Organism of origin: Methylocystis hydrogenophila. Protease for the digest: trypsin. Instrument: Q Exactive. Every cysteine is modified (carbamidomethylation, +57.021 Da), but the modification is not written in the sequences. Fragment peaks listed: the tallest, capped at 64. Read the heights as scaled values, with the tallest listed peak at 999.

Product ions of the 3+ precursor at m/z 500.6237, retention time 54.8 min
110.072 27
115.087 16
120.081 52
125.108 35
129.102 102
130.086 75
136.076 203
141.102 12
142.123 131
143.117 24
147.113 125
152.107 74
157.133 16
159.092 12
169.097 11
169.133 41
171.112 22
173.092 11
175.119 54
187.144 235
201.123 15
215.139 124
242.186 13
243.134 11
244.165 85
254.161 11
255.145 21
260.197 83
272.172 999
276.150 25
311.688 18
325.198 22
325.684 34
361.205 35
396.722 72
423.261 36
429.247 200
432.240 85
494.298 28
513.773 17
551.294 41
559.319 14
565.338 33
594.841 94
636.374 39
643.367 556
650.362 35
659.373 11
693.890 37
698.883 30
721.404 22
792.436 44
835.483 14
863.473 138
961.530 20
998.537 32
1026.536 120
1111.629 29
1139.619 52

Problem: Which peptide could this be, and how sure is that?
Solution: LTPARPEVAAAYLK 0.99

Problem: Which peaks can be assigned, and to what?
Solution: y(1)-H2O = 129.102, y(1)-NH3 = 130.086, imm Y = 136.076, y(1) = 147.113, a(2) = 187.144, b(2) = 215.139, y(2)-H2O = 242.186, y(2) = 260.197, internal PAR = 325.198, y(3) = 423.261, y(12)³⁺ = 429.247, y(4) = 494.298, internal PARPE = 551.294, y(10)²⁺ = 559.319, y(5) = 565.338, y(11)²⁺ = 594.841, y(12)²⁺ = 643.367, internal PARPEV = 650.362, y(13)²⁺ = 693.890, y(9) = 961.530